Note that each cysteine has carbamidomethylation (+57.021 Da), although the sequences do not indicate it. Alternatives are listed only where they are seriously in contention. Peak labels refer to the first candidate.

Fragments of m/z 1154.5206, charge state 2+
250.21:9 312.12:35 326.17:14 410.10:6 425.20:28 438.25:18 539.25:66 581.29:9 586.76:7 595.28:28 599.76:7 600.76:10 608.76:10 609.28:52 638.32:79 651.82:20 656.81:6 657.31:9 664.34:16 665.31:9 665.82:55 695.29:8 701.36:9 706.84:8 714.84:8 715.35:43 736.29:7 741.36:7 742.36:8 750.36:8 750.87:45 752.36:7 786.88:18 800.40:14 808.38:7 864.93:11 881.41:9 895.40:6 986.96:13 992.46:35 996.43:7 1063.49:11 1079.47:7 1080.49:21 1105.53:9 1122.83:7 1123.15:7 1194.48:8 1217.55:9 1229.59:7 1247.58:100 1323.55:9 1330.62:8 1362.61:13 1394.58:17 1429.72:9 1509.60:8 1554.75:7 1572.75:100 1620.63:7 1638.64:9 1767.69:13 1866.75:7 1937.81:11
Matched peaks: 312.12 (b3-H3PO4), 326.17 (PID internal), 410.10 (b3), 425.20 (b4-H3PO4), 438.25 (y4), 539.25 (b5-H3PO4), 581.29 (PIDPSA internal), 638.32 (b6-H3PO4), 664.34 (y6), 736.29 (b6), 786.88 (y15^2+), 895.40 (y8), 992.46 (y9), 1105.53 (precursor-H3PO4^2+), 1247.58 (y12), 1362.61 (y13), 1572.75 (y15)
Best match: [+42.0106]-S[+79.9663]AELNVPIDPSAPACPEPGHK (99%)
Modifications: acetylation on the N-terminus and phosphorylation on S1
Elemental formula: C96H151N26O36PS
Monoisotopic mass: 2307.0243 Da
Mass error: +1.0 ppm
Backbone bonds with an ion: 8 of 20
Source protein: Protein orai-2 (ORAI2, Q96SN7)
Protein positions: 2-22
Taxon: Homo sapiens

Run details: The sample was obtained from Homo sapiens. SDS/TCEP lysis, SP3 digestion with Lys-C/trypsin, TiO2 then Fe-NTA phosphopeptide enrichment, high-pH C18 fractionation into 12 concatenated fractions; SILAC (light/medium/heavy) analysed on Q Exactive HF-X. The protease here was trypsin. Which instrument and fragmentation? Q Exactive HF-X and HCD.